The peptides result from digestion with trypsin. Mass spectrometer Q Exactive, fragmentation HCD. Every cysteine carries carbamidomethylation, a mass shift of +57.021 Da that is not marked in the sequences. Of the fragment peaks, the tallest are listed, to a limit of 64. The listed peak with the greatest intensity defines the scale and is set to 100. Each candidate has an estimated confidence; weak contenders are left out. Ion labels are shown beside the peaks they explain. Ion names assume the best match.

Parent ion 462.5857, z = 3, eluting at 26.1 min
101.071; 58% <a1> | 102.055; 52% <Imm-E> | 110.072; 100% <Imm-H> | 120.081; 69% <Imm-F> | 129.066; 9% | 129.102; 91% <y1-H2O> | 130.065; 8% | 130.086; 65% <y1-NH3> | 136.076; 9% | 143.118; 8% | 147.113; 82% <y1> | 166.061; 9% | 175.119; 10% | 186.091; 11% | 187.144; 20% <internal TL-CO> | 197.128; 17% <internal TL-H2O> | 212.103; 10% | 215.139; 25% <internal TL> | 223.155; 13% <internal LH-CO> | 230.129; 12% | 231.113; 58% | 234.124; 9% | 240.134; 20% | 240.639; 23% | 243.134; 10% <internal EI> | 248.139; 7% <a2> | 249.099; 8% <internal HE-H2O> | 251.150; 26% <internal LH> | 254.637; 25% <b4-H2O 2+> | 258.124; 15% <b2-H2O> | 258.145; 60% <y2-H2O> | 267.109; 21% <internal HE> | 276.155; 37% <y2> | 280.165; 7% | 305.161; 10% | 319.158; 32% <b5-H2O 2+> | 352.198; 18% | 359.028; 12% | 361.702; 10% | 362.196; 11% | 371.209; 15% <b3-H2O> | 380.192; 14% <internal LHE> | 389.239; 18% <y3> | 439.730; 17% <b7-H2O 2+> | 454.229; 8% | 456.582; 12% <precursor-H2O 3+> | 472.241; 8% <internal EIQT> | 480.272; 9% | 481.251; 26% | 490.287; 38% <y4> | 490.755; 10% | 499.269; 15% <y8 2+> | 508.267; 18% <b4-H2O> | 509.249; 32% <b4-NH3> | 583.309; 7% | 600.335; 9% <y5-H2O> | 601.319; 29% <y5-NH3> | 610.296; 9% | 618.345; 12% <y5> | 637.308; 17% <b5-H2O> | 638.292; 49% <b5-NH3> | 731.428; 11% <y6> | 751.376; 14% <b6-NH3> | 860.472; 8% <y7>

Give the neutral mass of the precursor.
Evaluating 3 × (m/z − 1.00728) gives 1384.735 Da.

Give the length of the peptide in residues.
11 amino acid residues.

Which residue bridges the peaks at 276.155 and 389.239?
The step is 113.084; leucine or isoleucine (L/I) has residue mass 113.084 and matches it.

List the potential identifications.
{"QFLHEIQTLEK": "very strong"}

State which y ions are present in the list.
y1, y2, y3, y4, y5, y6, y7 and y8.

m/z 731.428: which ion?
Peak at m/z 731.428, assigned y6: the last 6 residues (IQTLEK), charge 1+.

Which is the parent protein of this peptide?
YibL family ribosome-associated protein (VSAL_II0013, B6EQ06), residues 35 to 45.